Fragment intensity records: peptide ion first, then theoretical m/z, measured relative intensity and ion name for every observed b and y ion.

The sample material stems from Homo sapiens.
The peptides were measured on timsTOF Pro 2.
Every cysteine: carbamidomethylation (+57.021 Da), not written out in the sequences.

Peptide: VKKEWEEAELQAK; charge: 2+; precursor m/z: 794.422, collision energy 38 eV
	(459.293,38%) [y4]
	(485.308,21%) [b4]
	(588.335,49%) [y5]
	(659.372,89%) [y6]
	(671.388,98%) [b5]
	(788.415,19%) [y7]
	(800.430,47%) [b6]
	(917.457,19%) [y8]
	(929.473,47%) [b7]
	(1103.537,45%) [y9]
	(1129.552,21%) [b9]
	(1232.579,51%) [y10]
	(1360.674,100%) [y11]
	(1441.732,21%) [b12]

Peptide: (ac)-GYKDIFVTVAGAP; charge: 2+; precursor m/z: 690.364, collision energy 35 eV
	(244.129,66%) [y3]
	(315.166,100%) [y4]
	(619.309,50%) [b5]
	(761.419,82%) [y8]
	(865.445,13%) [b7]
	(989.530,12%) [y10]
	(1136.599,79%) [b10]

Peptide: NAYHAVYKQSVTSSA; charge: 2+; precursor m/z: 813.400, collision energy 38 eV
	(349.151,60%) [b3]
	(365.167,77%) [y4]
	(486.210,29%) [b4]
	(557.247,31%) [b5]
	(679.326,100%) [y7]
	(819.378,86%) [b7]
	(1069.552,71%) [y10]
	(1277.648,66%) [y12]

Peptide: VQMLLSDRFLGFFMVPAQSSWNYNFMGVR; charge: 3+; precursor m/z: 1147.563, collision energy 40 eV
	(331.209,78%) [y3]
	(585.343,41%) [b5]
	(609.318,46%) [y5]
	(723.361,46%) [y6]
	(744.838,69%) [y12 2+]
	(787.402,19%) [b7]
	(828.883,37%) [y14 2+]
	(843.431,84%) [b14 2+]
	(878.417,97%) [y15 2+]
	(886.424,16%) [y7]
	(892.965,100%) [b15 2+]
	(1000.467,60%) [y8]
	(1084.555,15%) [b19 2+]
	(1090.571,41%) [b9]
	(1186.546,16%) [y9]
	(1203.655,63%) [b10]
	(1273.578,57%) [y10]
	(1360.610,44%) [y11]
	(1407.745,19%) [b12]
	(1485.215,65%) [y25 2+]
	(1656.759,19%) [y14]
	(1685.854,16%) [b14]